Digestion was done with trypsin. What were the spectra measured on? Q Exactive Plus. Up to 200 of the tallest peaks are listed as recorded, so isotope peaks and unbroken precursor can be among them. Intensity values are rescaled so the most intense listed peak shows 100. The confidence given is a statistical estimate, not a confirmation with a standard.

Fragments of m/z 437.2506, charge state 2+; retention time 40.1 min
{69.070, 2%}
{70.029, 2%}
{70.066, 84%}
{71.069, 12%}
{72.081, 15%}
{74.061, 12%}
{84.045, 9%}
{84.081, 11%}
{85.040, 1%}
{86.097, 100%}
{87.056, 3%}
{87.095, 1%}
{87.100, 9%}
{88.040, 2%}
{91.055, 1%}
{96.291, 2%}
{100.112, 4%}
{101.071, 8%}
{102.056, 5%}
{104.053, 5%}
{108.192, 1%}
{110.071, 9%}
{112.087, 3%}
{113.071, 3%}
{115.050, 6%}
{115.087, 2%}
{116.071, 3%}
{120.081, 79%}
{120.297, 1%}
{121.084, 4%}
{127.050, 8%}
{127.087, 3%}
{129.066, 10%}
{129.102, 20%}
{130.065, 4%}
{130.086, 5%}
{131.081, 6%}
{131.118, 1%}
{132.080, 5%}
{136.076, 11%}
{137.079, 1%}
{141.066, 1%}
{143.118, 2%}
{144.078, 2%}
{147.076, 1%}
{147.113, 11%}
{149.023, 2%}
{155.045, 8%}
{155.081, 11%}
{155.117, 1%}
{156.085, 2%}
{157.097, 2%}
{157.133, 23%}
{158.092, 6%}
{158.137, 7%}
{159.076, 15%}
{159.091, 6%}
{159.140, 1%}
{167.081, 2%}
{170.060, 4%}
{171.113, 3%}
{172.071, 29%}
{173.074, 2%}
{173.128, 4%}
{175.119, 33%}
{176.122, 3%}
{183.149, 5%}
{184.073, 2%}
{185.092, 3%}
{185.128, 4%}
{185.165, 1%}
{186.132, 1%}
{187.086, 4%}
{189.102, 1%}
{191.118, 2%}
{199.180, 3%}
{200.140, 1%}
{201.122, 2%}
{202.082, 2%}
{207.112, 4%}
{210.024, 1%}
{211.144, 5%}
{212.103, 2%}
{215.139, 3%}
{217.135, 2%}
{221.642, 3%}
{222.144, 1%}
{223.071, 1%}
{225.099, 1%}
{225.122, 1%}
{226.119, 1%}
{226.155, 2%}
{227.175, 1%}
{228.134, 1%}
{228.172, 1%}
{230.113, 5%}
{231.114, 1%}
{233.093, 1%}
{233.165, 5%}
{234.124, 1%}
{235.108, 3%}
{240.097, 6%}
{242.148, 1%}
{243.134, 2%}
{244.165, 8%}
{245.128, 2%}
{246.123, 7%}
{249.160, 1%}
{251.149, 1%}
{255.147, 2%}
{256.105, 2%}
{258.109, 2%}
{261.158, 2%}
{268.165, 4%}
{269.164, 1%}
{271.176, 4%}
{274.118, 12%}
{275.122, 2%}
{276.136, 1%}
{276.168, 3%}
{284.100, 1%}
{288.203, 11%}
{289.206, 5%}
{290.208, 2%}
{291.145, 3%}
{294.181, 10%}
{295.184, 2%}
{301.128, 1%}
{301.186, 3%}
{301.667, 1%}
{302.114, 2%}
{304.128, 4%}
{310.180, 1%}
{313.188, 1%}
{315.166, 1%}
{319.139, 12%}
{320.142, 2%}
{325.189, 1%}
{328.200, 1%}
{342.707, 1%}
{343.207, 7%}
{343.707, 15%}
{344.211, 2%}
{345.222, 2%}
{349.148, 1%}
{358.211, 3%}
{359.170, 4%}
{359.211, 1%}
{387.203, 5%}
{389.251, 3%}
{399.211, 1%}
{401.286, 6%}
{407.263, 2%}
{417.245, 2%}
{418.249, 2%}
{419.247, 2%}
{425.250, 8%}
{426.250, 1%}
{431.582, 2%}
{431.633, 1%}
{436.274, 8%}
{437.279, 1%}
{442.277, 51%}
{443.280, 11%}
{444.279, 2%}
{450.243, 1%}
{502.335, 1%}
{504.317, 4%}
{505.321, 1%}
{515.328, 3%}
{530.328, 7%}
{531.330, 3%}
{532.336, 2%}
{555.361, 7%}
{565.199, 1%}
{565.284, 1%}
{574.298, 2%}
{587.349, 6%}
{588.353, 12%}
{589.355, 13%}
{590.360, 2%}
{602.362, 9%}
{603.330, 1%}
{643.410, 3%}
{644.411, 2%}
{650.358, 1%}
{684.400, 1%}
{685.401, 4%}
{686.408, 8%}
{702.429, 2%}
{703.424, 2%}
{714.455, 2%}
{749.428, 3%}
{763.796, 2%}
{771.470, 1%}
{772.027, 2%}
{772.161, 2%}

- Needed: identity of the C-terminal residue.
  R (arginine).

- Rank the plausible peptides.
  1. GNFIPGLR, probability 99%

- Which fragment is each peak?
  imm. P at 70.07, imm. P M+1 at 71.07, imm. L/I at 86.10, imm. N at 87.06, imm. L/I M+1 at 87.10, imm. R-NH3 at 112.09, imm. F at 120.08, imm. F M+1 at 121.08, internal PG-CO at 127.09, internal GL-CO at 143.12, a2 at 144.08, b2-NH3 at 155.05, internal PG at 155.08, internal PG M+1 at 156.09, y1-NH3 at 158.09, internal GL at 171.11, b2 at 172.07, b2 M+1 at 173.07, y1 at 175.12, y1 M+1 at 176.12, internal IP-CO at 183.15, internal IP at 211.14, y4^2+ at 221.64, y4^2+ M+1 at 222.14, internal FI-CO at 233.17, internal FI at 261.16, internal IPG at 268.17, y2-NH3 at 271.18, y2 at 288.20, y2 M+1 at 289.21, y2 M+2 at 290.21, a3 at 291.15, b3-H2O at 301.13, b3-NH3 at 302.11, b3 at 319.14, b3 M+1 at 320.14, y3-NH3 at 328.20, y6-NH3^2+ at 343.21, y3 at 345.22, internal FIP at 358.21, internal FIP M+1 at 359.21, y4-NH3 at 425.25, y4-NH3 M+1 at 426.25, y4 at 442.28, y4 M+1 at 443.28, y4 M+2 at 444.28, y5 at 555.36, y6-NH3 at 685.40, y6 at 702.43

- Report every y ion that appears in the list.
  y1, y2, y3, y4, y5 and y6.